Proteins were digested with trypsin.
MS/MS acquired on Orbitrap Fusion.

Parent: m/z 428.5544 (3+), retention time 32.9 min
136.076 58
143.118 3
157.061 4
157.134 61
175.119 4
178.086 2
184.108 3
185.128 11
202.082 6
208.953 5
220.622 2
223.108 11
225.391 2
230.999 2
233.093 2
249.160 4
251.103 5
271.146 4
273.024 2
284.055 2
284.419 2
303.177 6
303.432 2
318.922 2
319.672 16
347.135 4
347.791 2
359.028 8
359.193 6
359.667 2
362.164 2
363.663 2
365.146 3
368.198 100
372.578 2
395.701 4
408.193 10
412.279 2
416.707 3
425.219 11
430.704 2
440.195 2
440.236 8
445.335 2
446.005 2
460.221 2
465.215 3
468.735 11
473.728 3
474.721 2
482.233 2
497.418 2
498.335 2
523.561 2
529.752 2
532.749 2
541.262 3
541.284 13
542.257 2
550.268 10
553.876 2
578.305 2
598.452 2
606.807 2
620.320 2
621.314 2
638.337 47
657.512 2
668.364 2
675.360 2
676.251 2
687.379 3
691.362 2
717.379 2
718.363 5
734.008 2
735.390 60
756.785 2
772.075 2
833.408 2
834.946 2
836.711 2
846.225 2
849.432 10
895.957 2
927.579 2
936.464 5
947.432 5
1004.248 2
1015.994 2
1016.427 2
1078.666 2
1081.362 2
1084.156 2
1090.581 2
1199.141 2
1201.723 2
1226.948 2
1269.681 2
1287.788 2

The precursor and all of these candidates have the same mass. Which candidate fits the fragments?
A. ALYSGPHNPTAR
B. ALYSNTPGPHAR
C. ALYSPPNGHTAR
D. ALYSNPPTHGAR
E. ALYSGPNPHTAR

ALYSNPPTHGAR, labeled D. Matched b and y ions by option: 8 for A, 10 for B, 10 for C, 17 for D and 8 for E.

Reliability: 99%
Peak annotations:
y1	175.119
y3	303.177
y4	440.236
y4²⁺	220.622
y5	541.284
y5²⁺	271.146
y6	638.337
y6²⁺	319.672
y7	735.390
y7²⁺	368.198
y8	849.432
y8²⁺	425.219
y9	936.464
y9²⁺	468.735
y10²⁺	550.268
y11²⁺	606.807
b2	185.128
y6-H2O	620.320
y6-NH3	621.314
y7-H2O	717.379
y7-NH3	718.363
y7-H2O²⁺	359.193
y8-NH3²⁺	416.707
y9-NH3²⁺	460.221
y10-H2O²⁺	541.262
b9-H2O²⁺	482.233
a2	157.134
SN internal	202.082
YS-CO internal	223.108
YS-H2O internal	233.093
YS internal	251.103
YSN-H2O internal	347.135
YSN internal	365.146
imm. Y	136.076